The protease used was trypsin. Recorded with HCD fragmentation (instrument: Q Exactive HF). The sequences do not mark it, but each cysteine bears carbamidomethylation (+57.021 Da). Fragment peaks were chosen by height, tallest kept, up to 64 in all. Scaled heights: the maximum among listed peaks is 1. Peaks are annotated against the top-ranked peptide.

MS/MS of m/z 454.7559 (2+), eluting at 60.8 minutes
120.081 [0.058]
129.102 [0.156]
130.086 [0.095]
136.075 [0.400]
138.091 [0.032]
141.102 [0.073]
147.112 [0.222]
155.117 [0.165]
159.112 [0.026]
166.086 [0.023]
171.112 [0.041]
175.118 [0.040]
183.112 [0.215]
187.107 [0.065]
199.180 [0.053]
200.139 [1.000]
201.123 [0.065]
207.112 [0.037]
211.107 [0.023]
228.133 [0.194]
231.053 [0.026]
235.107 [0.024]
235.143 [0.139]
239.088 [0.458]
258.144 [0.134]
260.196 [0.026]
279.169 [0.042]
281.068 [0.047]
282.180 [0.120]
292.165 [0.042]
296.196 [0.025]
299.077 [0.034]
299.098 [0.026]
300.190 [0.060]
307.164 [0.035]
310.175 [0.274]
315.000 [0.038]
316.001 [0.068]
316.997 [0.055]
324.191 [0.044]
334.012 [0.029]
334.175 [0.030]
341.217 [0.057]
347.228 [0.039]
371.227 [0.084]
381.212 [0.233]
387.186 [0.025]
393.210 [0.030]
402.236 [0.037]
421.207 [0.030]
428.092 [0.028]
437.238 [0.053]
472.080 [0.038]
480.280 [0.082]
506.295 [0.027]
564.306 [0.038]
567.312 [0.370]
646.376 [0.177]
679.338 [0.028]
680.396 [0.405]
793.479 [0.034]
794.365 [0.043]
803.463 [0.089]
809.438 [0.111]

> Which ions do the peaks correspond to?
y1 (147.112), y2 (260.196), y3 (347.228), y6 (646.376), y7 (809.438), y1-H2O (129.102), y1-NH3 (130.086), a2 (235.143), a3 (292.165), Y immonium (136.075)

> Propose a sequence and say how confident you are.
VYGLESLK, probability 0.90

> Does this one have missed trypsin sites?
The peptide contains none.

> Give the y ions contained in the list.
y1, y2, y3, y6 and y7.

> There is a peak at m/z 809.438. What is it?
m/z: 809.438 | Ion: y7 | Description: the last 7 residues (YGLESLK), charge 1+